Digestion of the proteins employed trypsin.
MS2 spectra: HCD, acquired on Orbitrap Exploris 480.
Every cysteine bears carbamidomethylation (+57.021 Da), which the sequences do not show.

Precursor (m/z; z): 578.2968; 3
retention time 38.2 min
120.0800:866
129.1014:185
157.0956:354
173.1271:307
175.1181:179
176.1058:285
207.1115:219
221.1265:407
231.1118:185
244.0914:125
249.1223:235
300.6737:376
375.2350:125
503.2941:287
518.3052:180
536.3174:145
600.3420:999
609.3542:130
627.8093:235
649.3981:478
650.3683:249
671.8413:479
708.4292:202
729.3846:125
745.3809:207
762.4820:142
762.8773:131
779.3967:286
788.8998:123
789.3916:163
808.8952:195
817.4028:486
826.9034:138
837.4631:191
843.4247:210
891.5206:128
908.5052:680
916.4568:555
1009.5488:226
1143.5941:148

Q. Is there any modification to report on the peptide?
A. No reportable modification.

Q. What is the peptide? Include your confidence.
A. VGSFAQNIHEFQSLR
How sure: high

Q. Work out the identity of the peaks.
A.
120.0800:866 imm(F)
129.1014:185 a2
157.0956:354 b2
173.1271:307 n/a
175.1181:179 y1
176.1058:285 n/a
207.1115:219 n/a
221.1265:407 n/a
231.1118:185 n/a
244.0914:125 n/a
249.1223:235 n/a
300.6737:376 n/a
375.2350:125 y3
503.2941:287 y4
518.3052:180 n/a
536.3174:145 n/a
600.3420:999 n/a
609.3542:130 n/a
627.8093:235 y10-NH3++
649.3981:478 n/a
650.3683:249 y5
671.8413:479 y11++
708.4292:202 n/a
729.3846:125 n/a
745.3809:207 y12++
762.4820:142 n/a
762.8773:131 n/a
779.3967:286 y6
788.8998:123 y13++
789.3916:163 n/a
808.8952:195 y14-NH3++
817.4028:486 y14++
826.9034:138 n/a
837.4631:191 n/a
843.4247:210 n/a
891.5206:128 n/a
908.5052:680 n/a
916.4568:555 y7
1009.5488:226 n/a
1143.5941:148 y9

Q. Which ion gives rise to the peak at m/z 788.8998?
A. mz=788.8998; ion=y13++; description=the last 13 residues (SFAQNIHEFQSLR), charge 2+

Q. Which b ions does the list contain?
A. b2.

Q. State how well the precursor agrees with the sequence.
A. We calculate m/z 578.2970, so the error is -0.4 ppm.